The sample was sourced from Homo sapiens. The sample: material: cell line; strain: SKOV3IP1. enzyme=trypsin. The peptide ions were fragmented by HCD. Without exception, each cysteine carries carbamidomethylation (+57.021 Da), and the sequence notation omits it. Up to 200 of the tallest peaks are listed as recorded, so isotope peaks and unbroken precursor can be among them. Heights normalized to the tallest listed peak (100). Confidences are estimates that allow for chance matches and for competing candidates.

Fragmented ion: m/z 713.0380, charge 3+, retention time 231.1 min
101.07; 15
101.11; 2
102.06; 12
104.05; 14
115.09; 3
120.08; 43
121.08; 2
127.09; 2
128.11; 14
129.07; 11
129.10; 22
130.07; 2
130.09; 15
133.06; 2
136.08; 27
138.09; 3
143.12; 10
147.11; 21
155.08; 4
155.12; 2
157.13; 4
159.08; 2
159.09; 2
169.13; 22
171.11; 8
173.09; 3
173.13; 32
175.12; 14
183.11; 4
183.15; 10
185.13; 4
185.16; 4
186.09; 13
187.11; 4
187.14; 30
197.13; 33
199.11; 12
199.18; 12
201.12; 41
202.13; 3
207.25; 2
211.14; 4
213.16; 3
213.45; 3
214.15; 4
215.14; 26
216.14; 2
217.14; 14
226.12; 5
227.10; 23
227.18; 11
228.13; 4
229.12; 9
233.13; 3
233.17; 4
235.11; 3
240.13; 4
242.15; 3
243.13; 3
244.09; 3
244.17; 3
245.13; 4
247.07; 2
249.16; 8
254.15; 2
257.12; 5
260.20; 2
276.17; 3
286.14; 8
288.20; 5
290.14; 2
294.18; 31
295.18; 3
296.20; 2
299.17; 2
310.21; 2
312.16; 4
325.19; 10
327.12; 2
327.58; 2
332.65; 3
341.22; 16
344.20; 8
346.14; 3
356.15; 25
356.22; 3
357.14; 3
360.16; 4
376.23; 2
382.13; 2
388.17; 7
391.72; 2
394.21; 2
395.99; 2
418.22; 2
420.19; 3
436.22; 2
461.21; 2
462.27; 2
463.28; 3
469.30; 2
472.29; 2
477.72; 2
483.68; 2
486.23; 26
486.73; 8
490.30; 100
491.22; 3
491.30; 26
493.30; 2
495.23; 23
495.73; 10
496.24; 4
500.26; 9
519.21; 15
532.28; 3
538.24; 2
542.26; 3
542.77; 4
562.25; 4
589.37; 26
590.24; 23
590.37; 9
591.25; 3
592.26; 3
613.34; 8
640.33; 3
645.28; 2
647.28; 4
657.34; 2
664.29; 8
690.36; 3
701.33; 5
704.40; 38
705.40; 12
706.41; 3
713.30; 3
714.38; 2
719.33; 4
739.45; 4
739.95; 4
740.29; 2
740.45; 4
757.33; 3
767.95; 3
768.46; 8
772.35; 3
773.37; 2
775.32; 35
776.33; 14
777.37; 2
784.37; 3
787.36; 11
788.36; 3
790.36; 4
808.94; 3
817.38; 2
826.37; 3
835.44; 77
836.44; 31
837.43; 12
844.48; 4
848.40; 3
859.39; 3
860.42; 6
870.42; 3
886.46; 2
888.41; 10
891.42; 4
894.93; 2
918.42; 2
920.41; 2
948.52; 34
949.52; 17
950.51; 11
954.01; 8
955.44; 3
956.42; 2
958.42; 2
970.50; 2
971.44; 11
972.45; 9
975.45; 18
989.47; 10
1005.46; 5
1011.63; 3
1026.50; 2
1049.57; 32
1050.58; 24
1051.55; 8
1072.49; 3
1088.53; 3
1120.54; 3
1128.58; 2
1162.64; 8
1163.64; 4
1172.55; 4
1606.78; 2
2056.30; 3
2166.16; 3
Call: VTPEEYAGQITLMDVPVFK (99%)
Modifications: none | Explained intensity: 60% | Backbone bonds with an ion: 13 of 18 | Species: Homo sapiens
Matched peaks:
mz,ion
101.07,immonium Q
101.11,immonium K
102.06,immonium E
104.05,immonium M
120.08,immonium F
121.08,immonium F isotope
129.07,internal AG
129.10,y1-H2O
130.09,y1-NH3
136.08,immonium Y
147.11,y1
171.11,internal TP-CO
173.13,a2
183.11,b2-H2O
186.09,internal GQ
187.14,internal IT-CO
197.13,y3++
199.11,internal TP
201.12,b2
202.13,b2 isotope
214.15,internal QI-CO
215.14,internal IT
216.14,internal IT isotope
217.14,internal LM-CO
227.10,internal PE
235.11,internal YA
242.15,internal QI
245.13,internal LM
247.07,internal MD
257.12,internal AGQ
276.17,y2-H2O
294.18,y2
295.18,y2 isotope
296.20,internal VPV
299.17,internal GQI
312.16,internal DVP
344.20,internal PVF
346.14,internal MDV
356.15,internal PEE
360.16,internal LMD
418.22,y7++
420.19,internal YAGQ
461.21,internal TLMD
472.29,y4-H2O
490.30,y4
491.30,y4 isotope
519.21,internal PEEY
589.37,y5
590.24,internal PEEYA
590.37,y5 isotope
591.25,internal PEEYA isotope
704.40,y6
705.40,y6 isotope
706.41,y6 2nd isotope
719.33,b6
772.35,b7-H2O
790.36,b7
835.44,y7
836.44,y7 isotope
948.52,y8
949.52,y8 isotope
958.42,b9-NH3
975.45,b9
1049.57,y9
1050.58,y9 isotope
1088.53,b10
1172.55,b11-NH3